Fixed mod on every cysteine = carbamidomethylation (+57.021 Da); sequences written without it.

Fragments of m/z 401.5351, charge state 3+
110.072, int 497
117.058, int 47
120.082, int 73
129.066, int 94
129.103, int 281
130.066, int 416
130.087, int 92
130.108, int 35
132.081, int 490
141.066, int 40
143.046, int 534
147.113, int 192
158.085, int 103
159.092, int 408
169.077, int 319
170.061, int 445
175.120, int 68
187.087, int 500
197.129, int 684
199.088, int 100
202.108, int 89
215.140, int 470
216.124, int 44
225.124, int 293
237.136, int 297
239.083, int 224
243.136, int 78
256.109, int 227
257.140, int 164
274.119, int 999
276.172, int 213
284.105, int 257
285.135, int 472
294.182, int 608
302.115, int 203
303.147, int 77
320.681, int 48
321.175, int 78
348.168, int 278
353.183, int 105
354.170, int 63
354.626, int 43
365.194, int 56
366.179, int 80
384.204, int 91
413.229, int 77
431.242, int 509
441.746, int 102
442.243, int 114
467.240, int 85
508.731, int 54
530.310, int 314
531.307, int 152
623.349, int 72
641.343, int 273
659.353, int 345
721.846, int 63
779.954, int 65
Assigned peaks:
- y1 +K, 147.113
- y2 +F, 294.182
- y3 +H, 431.242
- y3^2, 216.124
- y4 +V, 530.310
- y5 +Q(deam), 659.353
- b2 +DW, 302.115
- y1-18, 129.103
- y1-17, 130.087
- y2-18, 276.172
- y3-18, 413.229
- y7-18^2, 442.243
- b2-18, 284.105
- a2, 274.119
- int(Q(deam)VH), 366.179
- int(VHF), 384.204
- imm(H), 110.072
- imm(F), 120.082
- imm(W), 159.092
- y1-18 iso1, 130.108
Interpretation: DWELQ(deam)VHFK - 99%
Modifications: deamidation on Q5
Molecular formula: C57H79N13O16
Calculated monoisotopic mass: 1201.5768 Da
Error: +5.6 ppm
Cleavages seen: 6 of 8

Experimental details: Sample from Homo sapiens. The peptides result from digestion with trypsin. Peptides were fragmented with HCD.